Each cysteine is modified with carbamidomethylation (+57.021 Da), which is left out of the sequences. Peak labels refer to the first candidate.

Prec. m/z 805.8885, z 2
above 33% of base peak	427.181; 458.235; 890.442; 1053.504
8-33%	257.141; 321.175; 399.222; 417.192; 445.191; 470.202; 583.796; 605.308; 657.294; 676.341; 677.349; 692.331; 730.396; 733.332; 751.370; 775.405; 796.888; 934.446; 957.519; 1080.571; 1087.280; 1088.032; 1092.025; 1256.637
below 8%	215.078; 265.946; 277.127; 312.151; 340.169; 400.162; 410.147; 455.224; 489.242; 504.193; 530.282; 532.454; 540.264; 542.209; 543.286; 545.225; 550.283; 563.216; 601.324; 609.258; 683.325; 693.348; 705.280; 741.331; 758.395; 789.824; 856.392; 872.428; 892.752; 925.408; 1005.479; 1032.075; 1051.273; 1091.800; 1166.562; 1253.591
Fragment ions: y3 (321.175), y4 (458.235), y5 (605.308), y6 (676.341), y7 (775.405), y8 (890.442), y9 (1053.504), y10 (1166.562), y10^2 (583.796), y11 (1253.591), b4 (445.191), y7-NH3 (758.395), y8-H2O (872.428), y12-NH3^2 (683.325), b4-H2O (427.181), b5-H2O (540.264), p-H2O^2 (796.888)
Likeliest peptide: LDESIYDVAFHSSK (secure)
Elemental formula: C72H107N17O25
Calculated mass: 1609.7624 Da
Precursor error: +0.0 ppm
Protein match: Striatin-3 (STRN3, Q13033)
Location: 768-781
Organism: Homo sapiens
Stretches of unproven order: L1-E3, S12-K14

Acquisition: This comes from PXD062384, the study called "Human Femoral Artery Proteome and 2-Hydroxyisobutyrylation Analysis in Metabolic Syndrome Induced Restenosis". The origin of the sample is Homo sapiens. The digesting enzyme was trypsin. Which instrument? timsTOF Pro. These are deconvoluted peaks, so an ion of higher charge, the precursor included, can appear at its 1+ m/z.